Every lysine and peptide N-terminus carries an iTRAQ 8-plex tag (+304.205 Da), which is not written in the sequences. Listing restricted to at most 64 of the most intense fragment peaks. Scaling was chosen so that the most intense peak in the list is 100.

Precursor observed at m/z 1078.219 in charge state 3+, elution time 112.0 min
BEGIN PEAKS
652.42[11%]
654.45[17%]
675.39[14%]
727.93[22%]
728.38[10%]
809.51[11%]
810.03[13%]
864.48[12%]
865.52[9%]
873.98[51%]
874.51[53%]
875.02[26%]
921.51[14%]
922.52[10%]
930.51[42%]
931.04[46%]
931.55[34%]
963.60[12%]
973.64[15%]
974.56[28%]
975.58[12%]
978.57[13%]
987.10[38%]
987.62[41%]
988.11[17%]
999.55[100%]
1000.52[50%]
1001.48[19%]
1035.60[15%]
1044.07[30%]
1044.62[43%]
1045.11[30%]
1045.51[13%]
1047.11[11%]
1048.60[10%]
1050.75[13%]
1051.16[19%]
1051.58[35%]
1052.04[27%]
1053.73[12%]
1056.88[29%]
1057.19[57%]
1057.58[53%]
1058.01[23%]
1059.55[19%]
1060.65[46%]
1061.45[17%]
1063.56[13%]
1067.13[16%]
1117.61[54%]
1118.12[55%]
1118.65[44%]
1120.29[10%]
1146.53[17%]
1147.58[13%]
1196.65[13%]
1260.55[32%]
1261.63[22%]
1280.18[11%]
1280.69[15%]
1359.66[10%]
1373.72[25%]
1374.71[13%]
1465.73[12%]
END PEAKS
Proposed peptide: KEQQNAFYEILNM[Oxidation]PNLNEEQR 99%
Modifications: oxidation on M13 | Calculated monoisotopic mass: 3231.6444 Da | Share of listed intensity explained: 36% | Bond coverage: 11 of 20 | Specificity: one end was not made by the enzyme
Matched peaks: [(654.45, "b6^2"), (675.39, "y5"), (727.93, "b7^2"), (809.51, "b8^2"), (873.98, "b9^2"), (930.51, "b10^2"), (963.60, "y15^2"), (987.10, "b11^2"), (999.55, "y8"), (1000.52, "y8 isotope"), (1044.07, "b12^2"), (1117.61, "b13^2"), (1120.29, "y18^2"), (1146.53, "y9"), (1147.58, "y9 isotope"), (1260.55, "y10"), (1261.63, "y10 isotope"), (1373.72, "y11"), (1374.71, "y11 isotope"), (1465.73, "b19^2")]

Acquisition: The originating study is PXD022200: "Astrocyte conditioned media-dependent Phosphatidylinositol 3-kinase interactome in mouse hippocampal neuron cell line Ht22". The sample was prepared from Mus musculus. For digestion, trypsin was used. Mass spectrometer: Orbitrap Fusion. Fragmentation method: CID. The fragment scans are low resolution (about ±0.5 m/z).